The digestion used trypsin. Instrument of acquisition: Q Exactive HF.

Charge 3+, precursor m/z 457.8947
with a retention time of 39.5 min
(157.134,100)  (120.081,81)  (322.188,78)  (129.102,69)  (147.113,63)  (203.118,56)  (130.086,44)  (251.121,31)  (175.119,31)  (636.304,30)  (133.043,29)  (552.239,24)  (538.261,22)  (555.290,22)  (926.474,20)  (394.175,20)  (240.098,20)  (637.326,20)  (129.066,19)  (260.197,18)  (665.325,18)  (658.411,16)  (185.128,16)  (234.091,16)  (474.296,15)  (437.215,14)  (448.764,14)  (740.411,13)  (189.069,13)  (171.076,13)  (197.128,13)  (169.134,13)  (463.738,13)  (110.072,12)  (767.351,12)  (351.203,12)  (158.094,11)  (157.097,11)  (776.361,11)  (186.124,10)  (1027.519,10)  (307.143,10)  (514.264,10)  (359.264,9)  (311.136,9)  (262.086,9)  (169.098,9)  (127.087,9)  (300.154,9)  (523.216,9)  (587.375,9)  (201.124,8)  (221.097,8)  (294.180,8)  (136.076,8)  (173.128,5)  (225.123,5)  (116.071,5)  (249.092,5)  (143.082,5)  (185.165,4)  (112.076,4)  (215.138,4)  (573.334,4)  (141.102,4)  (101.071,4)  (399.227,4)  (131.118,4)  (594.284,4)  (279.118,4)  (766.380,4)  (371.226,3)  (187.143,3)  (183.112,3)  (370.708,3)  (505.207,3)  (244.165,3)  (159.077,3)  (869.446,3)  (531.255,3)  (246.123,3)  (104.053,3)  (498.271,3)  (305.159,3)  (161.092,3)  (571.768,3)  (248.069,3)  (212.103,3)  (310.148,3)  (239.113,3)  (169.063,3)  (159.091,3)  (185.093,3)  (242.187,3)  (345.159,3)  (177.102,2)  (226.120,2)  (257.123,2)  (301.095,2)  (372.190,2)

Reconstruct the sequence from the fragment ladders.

Neutral precursor mass: 1370.662 Da, from m/z 457.8947 at charge 3+.

Take water plus a proton (19.018) as the start and read the y series from the C-terminus:
y1 147.113: +128.095 = K
y2 294.180: +147.067 = F
y3 351.203: +57.023 = G
y4 498.271: +147.068 = F
y5 555.290: +57.019 = G
y6 740.411: +185.121 = K(+57.02)
y7 869.446: +129.035 = E
y8 926.474: +57.028 = G
y9 1027.519: +101.045 = T
Step from the final y ion to the whole peptide (MH+): 344.15 = unidentified residues

b ladder as read from the N-terminus, with a proton (1.007) as the base:
b2 185.128: +184.121 = possibly A + L/I
b3 345.159: +160.031 = C(+57.02)

What the steps support is [184.121]C(cam)TGEK(cam)GFGFK; they leave the rest open.

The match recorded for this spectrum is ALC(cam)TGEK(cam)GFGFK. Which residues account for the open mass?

184.121 Da is AL, whose residues add up to 184.121.
Calculated mass 1370.665 Da; observed 1370.662 Da.

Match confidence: 0.90
Matched peaks: 120.081 (F immonium); 129.102 (y1-H2O); 130.086 (y1-NH3); 133.043 (C(cam) immonium); 147.113 (y1); 157.134 (a2); 185.128 (b2); 294.180 (y2); 345.159 (b3); 351.203 (y3); 370.708 (y6++); 372.190 (int. GEK(cam)); 463.738 (y8++); 498.271 (y4); 514.264 (y9++); 538.261 (y5-NH3); 555.290 (y5); 594.284 (y10++); 740.411 (y6); 869.446 (y7); 926.474 (y8); 1027.519 (y9)